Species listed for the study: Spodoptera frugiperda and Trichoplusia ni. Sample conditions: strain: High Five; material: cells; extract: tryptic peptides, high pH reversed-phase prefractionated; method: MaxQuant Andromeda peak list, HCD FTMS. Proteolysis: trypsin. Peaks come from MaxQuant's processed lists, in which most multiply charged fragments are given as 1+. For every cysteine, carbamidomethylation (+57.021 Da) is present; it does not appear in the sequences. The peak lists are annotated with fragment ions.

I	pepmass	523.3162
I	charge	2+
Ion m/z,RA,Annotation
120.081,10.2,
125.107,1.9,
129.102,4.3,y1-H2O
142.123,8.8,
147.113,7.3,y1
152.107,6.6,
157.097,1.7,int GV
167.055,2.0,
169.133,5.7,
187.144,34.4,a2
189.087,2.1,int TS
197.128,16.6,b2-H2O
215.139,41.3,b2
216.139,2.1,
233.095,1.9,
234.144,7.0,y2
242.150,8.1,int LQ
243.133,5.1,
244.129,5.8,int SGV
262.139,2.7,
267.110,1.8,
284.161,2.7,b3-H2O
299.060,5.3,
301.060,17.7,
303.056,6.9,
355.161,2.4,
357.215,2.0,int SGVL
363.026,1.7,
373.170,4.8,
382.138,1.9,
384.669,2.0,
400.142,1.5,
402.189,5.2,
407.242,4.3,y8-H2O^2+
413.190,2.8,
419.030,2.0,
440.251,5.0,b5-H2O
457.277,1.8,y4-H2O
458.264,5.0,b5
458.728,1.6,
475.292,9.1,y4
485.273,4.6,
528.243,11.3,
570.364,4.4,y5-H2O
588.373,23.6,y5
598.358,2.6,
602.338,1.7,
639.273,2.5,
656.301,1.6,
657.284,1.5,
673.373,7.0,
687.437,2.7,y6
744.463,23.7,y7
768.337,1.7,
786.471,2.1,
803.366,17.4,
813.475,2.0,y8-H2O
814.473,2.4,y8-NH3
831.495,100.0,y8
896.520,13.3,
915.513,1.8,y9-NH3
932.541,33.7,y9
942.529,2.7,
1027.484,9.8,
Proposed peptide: LTSGVLQLSK
Reliability: 99%
Not ruled out: nothing close
Molecular formula: C46H84N12O15
Backbone bonds with an ion: 8 of 9
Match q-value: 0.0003
Neutral mass: 1044.618 Da
Order not fixed by the main ion series: Q7-L8